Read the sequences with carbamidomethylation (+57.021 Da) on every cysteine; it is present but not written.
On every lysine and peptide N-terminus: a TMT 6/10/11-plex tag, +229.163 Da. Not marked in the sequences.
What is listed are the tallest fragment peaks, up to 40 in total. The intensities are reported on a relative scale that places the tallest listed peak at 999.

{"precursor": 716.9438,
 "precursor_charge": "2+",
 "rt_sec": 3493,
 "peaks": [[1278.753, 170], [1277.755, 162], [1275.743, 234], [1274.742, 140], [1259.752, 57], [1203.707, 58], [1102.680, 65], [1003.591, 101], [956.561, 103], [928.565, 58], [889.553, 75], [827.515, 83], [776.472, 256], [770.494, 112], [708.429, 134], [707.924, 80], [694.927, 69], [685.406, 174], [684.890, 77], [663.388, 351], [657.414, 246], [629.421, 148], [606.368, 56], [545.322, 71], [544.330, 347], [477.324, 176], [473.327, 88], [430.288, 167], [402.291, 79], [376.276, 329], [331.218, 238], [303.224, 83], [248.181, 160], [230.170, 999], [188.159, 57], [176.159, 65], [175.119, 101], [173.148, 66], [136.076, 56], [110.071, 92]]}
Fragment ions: intact tag 230.170; y4 663.388; b3 544.330; y1 376.276; y5 776.472; b4 657.414; b1 331.218; y2 477.324; b2 430.288; a4 629.421; prec-NH3++ 708.429; b5 770.494; b7 956.561; y7 1003.591; a1 303.224; b6 827.515; a2 402.291; y6 889.553; a7 928.565; y3 606.368
Best candidate: TVNILGETK
Certainty: firm
Monoisotopic mass: 1431.8703 Da
Intensity explained: 67%
Backbone bonds with an ion: 8 of 8
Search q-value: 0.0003
Measured neutral mass: 1431.873 Da
Order not shown by the fragments: none

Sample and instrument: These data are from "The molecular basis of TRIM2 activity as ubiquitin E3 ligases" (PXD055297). Species listed for the study: Homo sapiens and Mus musculus. Enzyme used for proteolysis: trypsin. Fragmentation = HCD.